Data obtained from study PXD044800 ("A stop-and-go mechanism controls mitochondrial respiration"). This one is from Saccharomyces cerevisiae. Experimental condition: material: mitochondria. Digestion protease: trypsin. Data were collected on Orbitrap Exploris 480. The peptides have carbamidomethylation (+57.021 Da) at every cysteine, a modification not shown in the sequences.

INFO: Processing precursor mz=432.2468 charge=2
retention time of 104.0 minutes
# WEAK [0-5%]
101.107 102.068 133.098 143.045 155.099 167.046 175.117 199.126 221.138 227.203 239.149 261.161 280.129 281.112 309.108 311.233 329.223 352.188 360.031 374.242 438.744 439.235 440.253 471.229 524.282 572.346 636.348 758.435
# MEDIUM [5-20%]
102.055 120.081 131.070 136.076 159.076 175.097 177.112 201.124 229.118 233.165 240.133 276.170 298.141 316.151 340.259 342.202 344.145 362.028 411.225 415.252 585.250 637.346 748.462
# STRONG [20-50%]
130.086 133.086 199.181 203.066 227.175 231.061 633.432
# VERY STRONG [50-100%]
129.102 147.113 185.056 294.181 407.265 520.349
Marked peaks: 101.11 Imm-K | 120.08 Imm-F | 129.10 y1-18 | 130.09 y1-17 | 147.11 y1 | 199.18 internal II-28 | 201.12 internal DI-28 | 203.07 a2 | 227.18 internal II | 229.12 internal DI | 231.06 b2 | 233.17 internal LF-28 | 261.16 internal LF | 276.17 y2-18 | 294.18 y2 | 316.15 a3 | 340.26 internal IIL | 342.20 internal DII | 344.15 b3 | 374.24 internal ILF | 407.27 y3 | 520.35 y4 | 633.43 y5 | 748.46 y6
Interpretation: DDIILFK [99%]
Modifications: none
Elemental formula: C41H66N8O12
Monoisotopic mass: 862.4800 Da
Precursor mass error: -1.1 ppm
Explained intensity: 71%
Bonds covered: 6 of 6
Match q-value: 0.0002
From protein: Mitochondrial inner membrane protease subunit 2 (IMP2, P46972)
Observed mass: 862.479 Da